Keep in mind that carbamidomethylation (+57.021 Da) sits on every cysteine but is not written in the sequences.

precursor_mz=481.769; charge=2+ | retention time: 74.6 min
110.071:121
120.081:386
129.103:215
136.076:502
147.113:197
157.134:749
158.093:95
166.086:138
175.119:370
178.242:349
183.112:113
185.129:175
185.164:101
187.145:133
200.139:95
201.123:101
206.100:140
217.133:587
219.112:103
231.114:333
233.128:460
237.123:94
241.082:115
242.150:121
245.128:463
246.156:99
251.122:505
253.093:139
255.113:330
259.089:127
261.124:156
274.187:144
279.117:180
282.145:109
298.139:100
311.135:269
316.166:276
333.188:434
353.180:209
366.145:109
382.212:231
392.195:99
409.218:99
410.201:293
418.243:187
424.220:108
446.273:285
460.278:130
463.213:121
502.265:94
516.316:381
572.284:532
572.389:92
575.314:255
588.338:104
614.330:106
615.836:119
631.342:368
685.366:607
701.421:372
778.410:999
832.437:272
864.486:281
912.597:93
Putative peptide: AIFDLEVR [confident, 98%]
Elemental formula: C44H71N11O13
Calculated monoisotopic mass: 961.5233 Da
Bond coverage: 5 of 7
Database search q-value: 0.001
Neutral mass: 961.523 Da
Order taken from the database: A1-I2, L5-E6
Peak labels:
110.071:121 "n/a"
120.081:386 "F immonium"
129.103:215 "n/a"
136.076:502 "n/a"
147.113:197 "n/a"
157.134:749 "a(2)"
158.093:95 "y(1)-NH3"
166.086:138 "n/a"
175.119:370 "y(1)"
178.242:349 "n/a"
183.112:113 "n/a"
185.129:175 "b(2)"
185.164:101 "n/a"
187.145:133 "n/a"
200.139:95 "n/a"
201.123:101 "n/a"
206.100:140 "n/a"
217.133:587 "n/a"
219.112:103 "n/a"
231.114:333 "n/a"
233.128:460 "n/a"
237.123:94 "n/a"
241.082:115 "n/a"
242.150:121 "n/a"
245.128:463 "n/a"
246.156:99 "n/a"
251.122:505 "n/a"
253.093:139 "n/a"
255.113:330 "n/a"
259.089:127 "n/a"
261.124:156 "n/a"
274.187:144 "y(2)"
279.117:180 "n/a"
282.145:109 "n/a"
298.139:100 "n/a"
311.135:269 "n/a"
316.166:276 "n/a"
333.188:434 "n/a"
353.180:209 "n/a"
366.145:109 "n/a"
382.212:231 "n/a"
392.195:99 "n/a"
409.218:99 "n/a"
410.201:293 "n/a"
418.243:187 "n/a"
424.220:108 "n/a"
446.273:285 "n/a"
460.278:130 "n/a"
463.213:121 "n/a"
502.265:94 "n/a"
516.316:381 "y(4)"
572.284:532 "n/a"
572.389:92 "n/a"
575.314:255 "n/a"
588.338:104 "n/a"
614.330:106 "n/a"
615.836:119 "n/a"
631.342:368 "y(5)"
685.366:607 "n/a"
701.421:372 "n/a"
778.410:999 "y(6)"
832.437:272 "n/a"
864.486:281 "n/a"
912.597:93 "n/a"
Likely interfering peptide: MFIYFSR, 2+, precursor 482.24. Ions: b(2) 279.117, y(3) 409.218, y(4) 572.284, y(5) 685.366, y(6) 832.437

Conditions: Taxon: Moorella thermoacetica ATCC 39073. Recorded for this sample: strain: ATCC 39073. Proteolysis was carried out with trypsin. The fragmentation method was HCD, and the measurements were made on Orbitrap Fusion Lumos.